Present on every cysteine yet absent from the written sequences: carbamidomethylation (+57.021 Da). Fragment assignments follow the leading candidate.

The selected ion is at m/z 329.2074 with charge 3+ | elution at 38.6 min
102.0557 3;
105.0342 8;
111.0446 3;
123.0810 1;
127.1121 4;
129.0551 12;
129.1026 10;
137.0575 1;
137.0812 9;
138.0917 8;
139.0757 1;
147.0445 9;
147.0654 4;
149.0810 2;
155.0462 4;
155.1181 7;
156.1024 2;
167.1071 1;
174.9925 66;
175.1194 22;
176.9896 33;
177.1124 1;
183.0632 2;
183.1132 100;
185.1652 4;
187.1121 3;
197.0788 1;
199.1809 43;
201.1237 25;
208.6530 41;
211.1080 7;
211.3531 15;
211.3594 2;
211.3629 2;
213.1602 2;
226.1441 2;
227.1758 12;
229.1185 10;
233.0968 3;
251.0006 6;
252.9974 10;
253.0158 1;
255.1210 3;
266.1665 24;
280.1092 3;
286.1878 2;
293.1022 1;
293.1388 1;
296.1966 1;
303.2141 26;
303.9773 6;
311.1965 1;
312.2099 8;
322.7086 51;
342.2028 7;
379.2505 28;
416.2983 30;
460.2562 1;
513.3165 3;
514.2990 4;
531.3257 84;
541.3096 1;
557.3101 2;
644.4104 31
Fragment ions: a1 102.0557 | y1 175.1194 | internal VL-CO 185.1652 | internal LL-CO 199.1809 | a2 201.1237 | y3(2+) 208.6530 | b2-H2O 211.1080 | internal VL 213.1602 | internal LL 227.1758 | b2 229.1185 | y4(2+) 266.1665 | y2-NH3 286.1878 | y2 303.2141 | y5(2+) 322.7086 | b3 342.2028 | y6(2+) 379.2505 | y3 416.2983 | y4-H2O 513.3165 | y4-NH3 514.2990 | y4 531.3257 | y5 644.4104
Leading candidate: EVLLDIKR
Match probability: 99%
Theoretical neutral mass: 984.5968 Da | Error: +3.6 ppm | Share of listed intensity explained: 56% | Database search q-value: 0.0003

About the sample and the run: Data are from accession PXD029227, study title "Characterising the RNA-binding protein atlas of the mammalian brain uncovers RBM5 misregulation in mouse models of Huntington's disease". Sampled organism(s): Mus musculus. Peptides were generated by digestion with trypsin. Ion dissociation was performed by HCD.